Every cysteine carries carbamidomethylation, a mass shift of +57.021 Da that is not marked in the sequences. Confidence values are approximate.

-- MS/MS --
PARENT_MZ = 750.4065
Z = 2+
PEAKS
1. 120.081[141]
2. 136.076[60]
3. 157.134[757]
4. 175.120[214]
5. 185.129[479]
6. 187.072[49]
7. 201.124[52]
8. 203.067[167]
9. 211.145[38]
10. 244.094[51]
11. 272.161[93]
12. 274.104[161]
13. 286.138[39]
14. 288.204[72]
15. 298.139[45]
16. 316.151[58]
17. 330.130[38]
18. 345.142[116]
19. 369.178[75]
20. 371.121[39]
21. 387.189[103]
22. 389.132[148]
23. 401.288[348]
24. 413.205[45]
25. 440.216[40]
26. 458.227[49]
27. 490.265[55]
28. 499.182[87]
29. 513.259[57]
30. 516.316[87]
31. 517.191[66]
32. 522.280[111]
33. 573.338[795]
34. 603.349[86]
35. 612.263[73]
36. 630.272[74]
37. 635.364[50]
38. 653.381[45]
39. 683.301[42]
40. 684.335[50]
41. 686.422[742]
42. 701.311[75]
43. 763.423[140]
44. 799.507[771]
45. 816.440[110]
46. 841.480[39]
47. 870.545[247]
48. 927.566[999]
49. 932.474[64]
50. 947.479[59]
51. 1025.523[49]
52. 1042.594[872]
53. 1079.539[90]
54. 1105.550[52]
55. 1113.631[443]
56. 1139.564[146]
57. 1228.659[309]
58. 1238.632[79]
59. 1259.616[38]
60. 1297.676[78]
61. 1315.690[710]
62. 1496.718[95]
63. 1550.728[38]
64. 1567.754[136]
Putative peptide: ALSDADGALLGDLLR
Certainty: 0.99
Not ruled out: none
Modified residues: none
Monoisotopic mass: 1498.7991 Da
Precursor mass error: -0.4 ppm
Cleavages seen: 13 of 14
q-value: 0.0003
Neutral mass: 1498.798 Da
Explained peaks: 175.120 y1+ | 288.204 y2+ | 401.288 y3+ | 516.316 y4+ | 573.338 y5+ | 686.422 y6+ | 799.507 y7+ | 870.545 y8+ | 927.566 y9+ | 1042.594 y10+ | 1113.631 y11+ | 1228.659 y12+ | 1315.690 y13+ | 185.129 b2+ | 272.161 b3+ | 387.189 b4+ | 458.227 b5+ | 630.272 b7+ | 701.311 b8+ | 1297.676 y13-H2O+ | 369.178 b4-H2O+ | 440.216 b5-H2O+ | 612.263 b7-H2O+ | 683.301 b8-H2O+ | 157.134 a2+ | 187.072 internal DA | 201.124 internal LS | 203.067 internal SD | 244.094 internal ADG | 274.104 internal SDA | 298.139 internal LSD-H2O | 316.151 internal LSD | 389.132 internal SDAD

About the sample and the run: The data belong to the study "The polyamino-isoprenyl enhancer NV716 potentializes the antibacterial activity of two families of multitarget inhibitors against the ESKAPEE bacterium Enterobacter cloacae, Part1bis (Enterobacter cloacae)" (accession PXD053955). The sample analysed here came from Enterobacter cloacae. Conditions of this sample: strain: ATCC 23355; material: cell lysate; extract: streptavidin enrichment of click-labelled proteins. Digestion of the proteins employed trypsin. Acquisition was done on Q Exactive Plus. Fragment m/z values are singly charged equivalents where a charge could be assigned, and as recorded otherwise.